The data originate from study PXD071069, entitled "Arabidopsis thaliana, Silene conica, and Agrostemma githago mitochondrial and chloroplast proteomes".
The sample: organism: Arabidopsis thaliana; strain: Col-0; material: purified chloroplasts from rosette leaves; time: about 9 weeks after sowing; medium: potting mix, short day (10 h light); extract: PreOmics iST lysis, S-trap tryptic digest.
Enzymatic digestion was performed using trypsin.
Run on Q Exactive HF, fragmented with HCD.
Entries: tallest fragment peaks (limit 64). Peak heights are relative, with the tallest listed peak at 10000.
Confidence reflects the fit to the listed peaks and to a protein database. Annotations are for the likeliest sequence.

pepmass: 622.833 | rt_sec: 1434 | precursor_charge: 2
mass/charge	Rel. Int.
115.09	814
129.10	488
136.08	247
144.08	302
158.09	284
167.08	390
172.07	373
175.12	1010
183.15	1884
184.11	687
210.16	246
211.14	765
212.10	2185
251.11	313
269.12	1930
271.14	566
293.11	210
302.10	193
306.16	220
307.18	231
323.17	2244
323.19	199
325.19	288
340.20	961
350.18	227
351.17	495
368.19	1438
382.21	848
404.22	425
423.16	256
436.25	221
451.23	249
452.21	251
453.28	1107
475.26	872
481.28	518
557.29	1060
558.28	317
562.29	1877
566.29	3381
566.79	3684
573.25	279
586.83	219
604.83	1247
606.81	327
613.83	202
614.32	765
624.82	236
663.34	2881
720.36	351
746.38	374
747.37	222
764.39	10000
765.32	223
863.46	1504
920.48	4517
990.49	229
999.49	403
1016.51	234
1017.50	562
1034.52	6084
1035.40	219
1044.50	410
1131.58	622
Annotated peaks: 175.12: y1 +R, 404.22: y3 +QT, 475.26: y4 +A, 562.29: y5 +S, 663.34: y6 +T, 764.39: y7 +T, 863.46: y8 +V, 920.48: y9 +G, 1034.52: y10 +N, 1131.58: y11 +P, 566.29: y11^2, 211.14: b2 +LP, 325.19: b3 +N, 382.21: b4 +G, 481.28: b5 +V, 158.09: y1-NH3, 323.17: y6-H2O^2, 746.38: y7-H2O, 747.37: y7-NH3, 1016.51: y10-H2O, 1017.50: y10-NH3, 557.29: y11-H2O^2, 307.18: b3-H2O, 183.15: a2, 453.28: a5, 613.83: precursor-H2O^2, 614.32: precursor-NH3^2, 144.08: internal NG-CO, 172.07: internal NG, 184.11: internal PN-CO, 212.10: internal PN, 269.12: internal PNG, 271.14: internal NGV, 368.19: internal PNGV, 566.79: y11^2 13C
Peptide call: LPNGVTTSAQTR
Confidence: firm, 99%
Other candidates: none
Molecular formula: C51H89N17O19; Monoisotopic mass: 1243.6521 Da; Intensity explained: 84%; Cleavages seen: 10 of 11; Residues the ladder does not order: Q10-T11